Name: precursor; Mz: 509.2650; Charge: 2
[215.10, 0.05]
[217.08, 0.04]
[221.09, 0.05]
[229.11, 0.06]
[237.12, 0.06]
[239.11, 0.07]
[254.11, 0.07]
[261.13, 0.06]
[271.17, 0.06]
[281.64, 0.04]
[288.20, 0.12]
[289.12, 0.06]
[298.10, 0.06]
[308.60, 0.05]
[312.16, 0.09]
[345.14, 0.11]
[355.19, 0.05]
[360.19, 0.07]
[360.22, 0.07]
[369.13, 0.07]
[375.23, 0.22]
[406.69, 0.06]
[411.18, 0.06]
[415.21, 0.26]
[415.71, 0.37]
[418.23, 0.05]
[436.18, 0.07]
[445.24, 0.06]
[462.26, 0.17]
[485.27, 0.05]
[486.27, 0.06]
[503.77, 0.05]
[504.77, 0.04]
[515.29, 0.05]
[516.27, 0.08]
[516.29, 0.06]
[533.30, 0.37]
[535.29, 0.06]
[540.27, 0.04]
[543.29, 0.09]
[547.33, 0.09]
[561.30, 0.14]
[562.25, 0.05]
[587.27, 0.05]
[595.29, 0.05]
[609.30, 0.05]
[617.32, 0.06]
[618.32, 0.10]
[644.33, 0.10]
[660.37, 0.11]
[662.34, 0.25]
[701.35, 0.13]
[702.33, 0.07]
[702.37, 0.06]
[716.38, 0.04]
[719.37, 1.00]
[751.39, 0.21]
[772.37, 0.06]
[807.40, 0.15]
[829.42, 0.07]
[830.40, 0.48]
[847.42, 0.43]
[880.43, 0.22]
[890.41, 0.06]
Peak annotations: 288.20 y(2) +LR, 375.23 y(3) +S, 462.26 y(4) +S, 533.30 y(5) +A, 662.34 y(6) +E, 719.37 y(7) +G, 360.19 y(7)++, 847.42 y(8) +Q, 445.24 y(4)-NH3, 515.29 y(5)-H2O, 516.27 y(5)-NH3, 644.33 y(6)-H2O, 701.35 y(7)-H2O, 702.33 y(7)-NH3, 829.42 y(8)-H2O, 830.40 y(8)-NH3, 415.21 y(8)-H2O++, 271.17 a(3), 345.14 int GEAS
Best hit: GLQGEASSLR (99%)
Mods: none
Formula: C41H72N14O16
Mass error: -9.5 ppm
Share of listed intensity explained: 54%
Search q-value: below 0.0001
Taxon: Mus musculus
Observed mass: 1016.515 Da

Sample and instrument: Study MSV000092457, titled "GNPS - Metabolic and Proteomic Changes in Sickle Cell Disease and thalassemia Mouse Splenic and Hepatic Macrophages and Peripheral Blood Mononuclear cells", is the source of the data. The sample material stems from Mus musculus. Experimental condition: material: spleen macrophages; health: beta-thalassemia; genotype: Hbbth3/+ (heterozygous beta1/beta2 globin deletion). For digestion, trypsin was used. Mass spectrometer: timsTOF Pro 2.